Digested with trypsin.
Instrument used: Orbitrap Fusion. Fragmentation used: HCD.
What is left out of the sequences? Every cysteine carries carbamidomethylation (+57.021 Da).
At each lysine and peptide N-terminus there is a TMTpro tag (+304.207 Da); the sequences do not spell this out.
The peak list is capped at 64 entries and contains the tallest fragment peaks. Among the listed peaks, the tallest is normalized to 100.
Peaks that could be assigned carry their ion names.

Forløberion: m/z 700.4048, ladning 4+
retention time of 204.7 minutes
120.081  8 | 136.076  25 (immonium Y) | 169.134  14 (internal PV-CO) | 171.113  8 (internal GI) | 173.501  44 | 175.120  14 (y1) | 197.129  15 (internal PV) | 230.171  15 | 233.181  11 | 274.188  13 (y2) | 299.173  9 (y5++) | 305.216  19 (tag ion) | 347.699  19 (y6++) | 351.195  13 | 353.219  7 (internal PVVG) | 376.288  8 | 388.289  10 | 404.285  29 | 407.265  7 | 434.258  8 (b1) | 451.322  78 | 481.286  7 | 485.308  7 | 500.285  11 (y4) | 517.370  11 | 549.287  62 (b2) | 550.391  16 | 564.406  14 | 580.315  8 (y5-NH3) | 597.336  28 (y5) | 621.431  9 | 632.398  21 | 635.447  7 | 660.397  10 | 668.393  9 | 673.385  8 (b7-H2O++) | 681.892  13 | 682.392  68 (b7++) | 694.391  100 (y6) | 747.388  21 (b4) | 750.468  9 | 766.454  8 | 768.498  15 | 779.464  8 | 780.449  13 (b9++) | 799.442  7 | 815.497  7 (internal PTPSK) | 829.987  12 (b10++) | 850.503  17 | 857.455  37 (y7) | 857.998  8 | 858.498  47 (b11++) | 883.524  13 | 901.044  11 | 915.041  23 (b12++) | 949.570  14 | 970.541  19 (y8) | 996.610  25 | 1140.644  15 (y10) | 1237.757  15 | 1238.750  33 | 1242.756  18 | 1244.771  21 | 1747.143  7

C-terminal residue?
Arginine, written R.

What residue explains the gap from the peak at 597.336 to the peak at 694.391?
Taking the difference yields 97.055, in agreement with proline (P), residue mass 97.053.

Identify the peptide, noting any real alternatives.
* EDPTPSKPVVGIIYPPPEVR (prob. 0.99)
Probable co-eluting peptide: VIDFAVK, 2+, precursor 700.45. Ions: 451.322 = y1, 517.370 = b2, 550.391 = y2, 621.431 = y3, 632.398 = b3, 768.498 = y4, 779.464 = b4, 850.503 = b5, 883.524 = y5, 949.570 = b6, 996.610 = y6